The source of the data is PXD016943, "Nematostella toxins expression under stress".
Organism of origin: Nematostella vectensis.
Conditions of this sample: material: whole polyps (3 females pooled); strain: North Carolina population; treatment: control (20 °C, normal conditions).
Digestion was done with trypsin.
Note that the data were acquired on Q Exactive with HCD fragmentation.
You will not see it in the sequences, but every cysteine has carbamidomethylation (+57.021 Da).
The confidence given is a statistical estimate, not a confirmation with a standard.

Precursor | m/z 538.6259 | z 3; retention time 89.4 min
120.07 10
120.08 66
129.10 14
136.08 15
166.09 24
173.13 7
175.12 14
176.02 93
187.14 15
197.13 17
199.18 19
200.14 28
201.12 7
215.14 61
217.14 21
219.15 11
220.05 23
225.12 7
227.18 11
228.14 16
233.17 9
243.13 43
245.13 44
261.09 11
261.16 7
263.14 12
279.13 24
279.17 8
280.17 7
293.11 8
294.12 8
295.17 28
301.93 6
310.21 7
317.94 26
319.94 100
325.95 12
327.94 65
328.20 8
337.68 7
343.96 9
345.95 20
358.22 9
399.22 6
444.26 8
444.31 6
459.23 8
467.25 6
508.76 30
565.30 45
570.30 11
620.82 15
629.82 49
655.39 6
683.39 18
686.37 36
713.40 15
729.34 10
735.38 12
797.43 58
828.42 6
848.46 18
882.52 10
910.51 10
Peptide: ELIELVQDDDRIR
Confidence in the match: very high
Alternative assignments: nothing close
PTMs: none
Chemical formula: C68H116N20O25
Precursor mass error: +8.6 ppm
Backbone bonds with an ion: 9 of 12
Protein match: ENTH domain-containing protein (NEMVEDRAFT_v1g82777, A7RIC8)
Position in protein: 134-146
Protein's organism: Nematostella vectensis
Precursor neutral mass: 1612.856 Da
Labelled peaks:
175.12  y1+ +R
444.31  y3+ +RI
280.17  y4++ +D
337.68  y5++ +D
459.23  y7++ +QD
508.76  y8++ +V
565.30  y9++ +L
629.82  y10++ +E
686.37  y11++ +I
243.13  b2+ +EL
620.82  y10-H2O++
225.12  b2-H2O+
467.25  b4-H2O+
215.14  a2+